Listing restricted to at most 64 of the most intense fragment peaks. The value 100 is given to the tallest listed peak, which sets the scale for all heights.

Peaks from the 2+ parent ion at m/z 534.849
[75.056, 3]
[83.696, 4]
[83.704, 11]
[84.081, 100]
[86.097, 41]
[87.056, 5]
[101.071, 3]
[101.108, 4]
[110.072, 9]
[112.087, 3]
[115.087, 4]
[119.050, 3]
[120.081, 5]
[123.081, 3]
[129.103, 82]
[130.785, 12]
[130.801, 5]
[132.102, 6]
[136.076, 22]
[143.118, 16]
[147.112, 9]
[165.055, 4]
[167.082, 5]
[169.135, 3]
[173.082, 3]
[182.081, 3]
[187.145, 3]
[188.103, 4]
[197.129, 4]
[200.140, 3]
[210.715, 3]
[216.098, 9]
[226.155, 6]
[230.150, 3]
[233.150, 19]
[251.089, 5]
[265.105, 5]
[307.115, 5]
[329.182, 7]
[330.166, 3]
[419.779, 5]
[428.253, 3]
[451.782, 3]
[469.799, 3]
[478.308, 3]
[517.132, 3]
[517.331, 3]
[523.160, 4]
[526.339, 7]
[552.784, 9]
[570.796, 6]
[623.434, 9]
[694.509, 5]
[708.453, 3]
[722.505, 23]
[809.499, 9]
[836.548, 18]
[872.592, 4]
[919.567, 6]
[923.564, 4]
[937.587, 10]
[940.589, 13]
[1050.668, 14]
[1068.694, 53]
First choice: KPRKLVNTI - 99%
Modifications: none
Chemical formula: C48H89N15O12
Explained intensity: 51%
Bonds covered: 6 of 8
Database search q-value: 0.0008
Taxon: Homo sapiens
Measured neutral mass: 1067.683 Da
Order not fixed by the main ion series: R3-L5
Ion assignments: {"84.081": "imm K-NH3", "86.097": "imm L/I", "87.056": "imm N", "101.108": "a1", "112.087": "imm R-NH3", "132.102": "y1", "226.155": "b2", "233.150": "y2", "329.182": "y3-H2O", "330.166": "y3-NH3", "428.253": "y4-H2O", "526.339": "p-NH3^2", "623.434": "b5", "694.509": "a6", "708.453": "int. PRKLVN", "722.505": "b6", "836.548": "b7", "923.564": "y8-NH3", "937.587": "b8", "940.589": "y8", "1068.694": "p"}

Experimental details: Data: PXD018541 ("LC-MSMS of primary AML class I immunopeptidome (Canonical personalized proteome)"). Species sampled: Homo sapiens. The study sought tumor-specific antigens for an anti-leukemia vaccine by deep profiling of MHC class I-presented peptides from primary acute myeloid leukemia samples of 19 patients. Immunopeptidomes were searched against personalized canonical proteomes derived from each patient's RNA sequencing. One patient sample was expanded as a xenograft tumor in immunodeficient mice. About 98 million thawed leukemic blasts were snap-frozen. MHC class I peptides were immunopurified and analysed by label-free LC-MS/MS on a Q Exactive HF, mostly in two technical replicates per sample. A protease was not used on the sample before the peptides were measured. For these measurements the instrument was Q Exactive HF.